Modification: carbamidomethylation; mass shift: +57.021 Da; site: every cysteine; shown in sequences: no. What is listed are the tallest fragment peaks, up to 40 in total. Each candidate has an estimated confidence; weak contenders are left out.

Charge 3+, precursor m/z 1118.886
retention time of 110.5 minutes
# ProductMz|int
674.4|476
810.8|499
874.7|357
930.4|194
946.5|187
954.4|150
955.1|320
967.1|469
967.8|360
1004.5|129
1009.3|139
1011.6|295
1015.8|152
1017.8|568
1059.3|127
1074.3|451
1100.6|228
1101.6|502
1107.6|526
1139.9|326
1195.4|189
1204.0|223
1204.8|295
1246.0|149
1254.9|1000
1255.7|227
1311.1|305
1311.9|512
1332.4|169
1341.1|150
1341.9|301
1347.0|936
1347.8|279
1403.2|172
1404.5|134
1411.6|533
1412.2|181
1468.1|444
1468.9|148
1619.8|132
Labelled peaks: 674.4 is y6; 810.8 is y17^2; 874.7 is y18^2 or y26^3; 930.4 is b8-18; 967.1 is y20^2; 967.8 is b17^2; 1011.6 is y9; 1017.8 is y21^2; 1074.3 is y22^2; 1101.6 is b21^2; 1139.9 is y23^2; 1204.0 is y24^2; 1254.9 is y25^2; 1311.1 is y26^2; 1332.4 is b26-18^2; 1341.1 is b26^2; 1347.0 is y27^2; 1347.8 is y14-17; 1411.6 is y28^2; 1468.1 is y29^2; 1619.8 is y17
Best match: EYQLEALTEMLTGQKPTGPGGAASHLPNAMNK (99%)
PTMs: none; Chemical formula: C144H232N40O48S2; Monoisotopic mass: 3353.6384 Da; Bond coverage: 15 of 31; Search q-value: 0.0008; Protein: Protein transport protein SEC23 (SEC23, P15303); Protein positions: 187-218; Protein's organism: Saccharomyces cerevisiae; Stretches of unproven order: E1-Q3, G13-K15, P16-T17, G18-G21, S24-L26, P27-K32

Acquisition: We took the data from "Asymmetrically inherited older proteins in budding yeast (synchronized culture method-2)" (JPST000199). In terms of species, the sample is from Saccharomyces cerevisiae. The sample: run type: fraction series; material: mother cells; time: one synchronized cell cycle from virgin G1 cells; fraction: 10. Digest: trypsin. Which instrument? LTQ Orbitrap. MS2 resolution: low (0.5 m/z tolerance).